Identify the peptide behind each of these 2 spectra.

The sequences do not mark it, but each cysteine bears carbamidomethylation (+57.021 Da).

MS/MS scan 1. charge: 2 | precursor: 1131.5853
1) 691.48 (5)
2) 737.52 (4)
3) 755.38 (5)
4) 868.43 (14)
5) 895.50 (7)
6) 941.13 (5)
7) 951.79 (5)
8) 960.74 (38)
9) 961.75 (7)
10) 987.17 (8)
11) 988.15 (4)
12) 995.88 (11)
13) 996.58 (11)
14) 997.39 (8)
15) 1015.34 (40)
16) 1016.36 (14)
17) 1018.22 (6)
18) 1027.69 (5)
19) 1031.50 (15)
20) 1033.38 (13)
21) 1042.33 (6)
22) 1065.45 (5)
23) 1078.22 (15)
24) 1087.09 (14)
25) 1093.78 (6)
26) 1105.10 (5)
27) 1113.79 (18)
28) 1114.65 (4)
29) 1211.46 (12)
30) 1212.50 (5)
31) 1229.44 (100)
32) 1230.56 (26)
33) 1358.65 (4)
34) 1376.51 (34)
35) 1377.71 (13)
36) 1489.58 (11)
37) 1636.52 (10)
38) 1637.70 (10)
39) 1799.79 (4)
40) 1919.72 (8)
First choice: TVAAPSVFIFPPSDEQLKSGTA (confidence 90%)
Chemical formula: C103H160N24O33 | Explained intensity: 75% | Cleavages seen: 9 of 21 | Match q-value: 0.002 | Residues whose order the peaks leave open: T1-V2, P5-V7, P11-L17, K18-T21
Labelled peaks:
y12	1229.44
y13	1376.51
y14	1489.58
y15	1636.52
y18	1919.72
y18++	960.74
y19++	995.88
y20++	1031.50
b10	1033.38
b17	1799.79
b21++	1087.09
y10-NH3	1018.22
y12-H2O	1211.46
y13-H2O	1358.65
b8-H2O	755.38
b10-H2O	1015.34
b9-H2O or y16++	868.43
b10-H2O M+1	1016.36
y12 M+1	1230.56
y13 M+1	1377.71
y15 M+1	1637.70

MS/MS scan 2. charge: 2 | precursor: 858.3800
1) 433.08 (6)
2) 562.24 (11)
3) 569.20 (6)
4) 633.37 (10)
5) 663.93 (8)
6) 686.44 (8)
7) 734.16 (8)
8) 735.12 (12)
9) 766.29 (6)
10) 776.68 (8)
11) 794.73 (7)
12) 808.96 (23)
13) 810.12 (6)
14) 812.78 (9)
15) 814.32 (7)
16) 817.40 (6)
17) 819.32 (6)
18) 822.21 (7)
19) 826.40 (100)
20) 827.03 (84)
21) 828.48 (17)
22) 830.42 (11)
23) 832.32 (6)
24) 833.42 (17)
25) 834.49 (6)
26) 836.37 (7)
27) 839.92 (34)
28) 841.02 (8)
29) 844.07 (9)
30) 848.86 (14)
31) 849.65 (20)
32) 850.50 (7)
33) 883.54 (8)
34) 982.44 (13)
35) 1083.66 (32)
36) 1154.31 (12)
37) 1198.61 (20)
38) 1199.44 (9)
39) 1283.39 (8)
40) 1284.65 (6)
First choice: GM[Oxidation]GQKDSYVGDEAQSK (confidence 90%)
Chemical formula: C69H110N20O29S | Explained intensity: 31% | Cleavages seen: 7 of 15 | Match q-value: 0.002 | Residues whose order the peaks leave open: G1-Q4, S7-Y8, G10-D11, A13-K16
Labelled peaks:
y4	433.08
y5	562.24
y7	734.16
y8	833.42
y10	1083.66
y11	1198.61
y12++	663.93
b6	633.37
b8	883.54
b9	982.44
b11	1154.31
b12	1283.39
precursor-H2O++	849.65
y8 M+1	834.49
y11 M+1	1199.44

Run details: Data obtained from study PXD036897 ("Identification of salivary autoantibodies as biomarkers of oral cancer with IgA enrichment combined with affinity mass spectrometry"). Derived from Homo sapiens. The study looks for salivary IgA autoantibodies that could serve as biomarkers of oral cavity squamous cell carcinoma. Pooled saliva IgA from healthy people, early-stage patients and late-stage patients was purified on peptide M beads and used to immunoprecipitate antigens from mixed OSCC cell-line lysates. Each pull-down was run on SDS-PAGE, and each lane was cut into 10 fractions for LC-MS/MS and spectral counting. The digest was prepared with trypsin. MS2 spectra: CID, acquired on LTQ Orbitrap XL. Fragments were measured at unit resolution, so match them within 0.5 m/z.